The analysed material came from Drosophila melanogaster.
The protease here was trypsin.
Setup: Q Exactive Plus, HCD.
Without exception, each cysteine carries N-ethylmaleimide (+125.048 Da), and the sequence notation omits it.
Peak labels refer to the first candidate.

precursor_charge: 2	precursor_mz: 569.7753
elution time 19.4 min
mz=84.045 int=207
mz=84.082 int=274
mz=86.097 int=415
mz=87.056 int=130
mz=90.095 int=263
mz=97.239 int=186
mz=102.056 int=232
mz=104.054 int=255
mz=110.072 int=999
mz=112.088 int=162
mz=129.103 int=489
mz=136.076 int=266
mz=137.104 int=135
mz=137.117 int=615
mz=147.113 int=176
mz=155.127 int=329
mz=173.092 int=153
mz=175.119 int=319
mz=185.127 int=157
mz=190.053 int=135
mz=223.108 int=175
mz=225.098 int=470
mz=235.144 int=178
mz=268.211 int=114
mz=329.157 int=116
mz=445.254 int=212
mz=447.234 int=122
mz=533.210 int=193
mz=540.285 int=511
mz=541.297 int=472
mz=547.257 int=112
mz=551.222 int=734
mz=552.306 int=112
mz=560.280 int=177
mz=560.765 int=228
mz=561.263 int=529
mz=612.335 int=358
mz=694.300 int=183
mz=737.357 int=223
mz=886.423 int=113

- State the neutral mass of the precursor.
  (m/z − 1.00728) × 2 = 1137.536 Da.

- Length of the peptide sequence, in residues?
  The peptide has 9 residues.

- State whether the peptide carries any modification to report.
  No, none to report.

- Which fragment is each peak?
  imm E-H2O 84.045
imm N 87.056
imm E 102.056
imm M 104.054
imm R-NH3 112.088
imm Y 136.076
y1 175.119
y3-NH3 329.157
y4 445.254
y7 2+ 447.234
precursor-NH3 2+ 561.263
b5 694.300
y6 737.357

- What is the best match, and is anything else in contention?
  1. MNRYEVNGR | very high, 99%

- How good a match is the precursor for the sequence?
  Error +1.0 ppm vs. calculated m/z 569.7747.

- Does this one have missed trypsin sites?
  1, located after R3.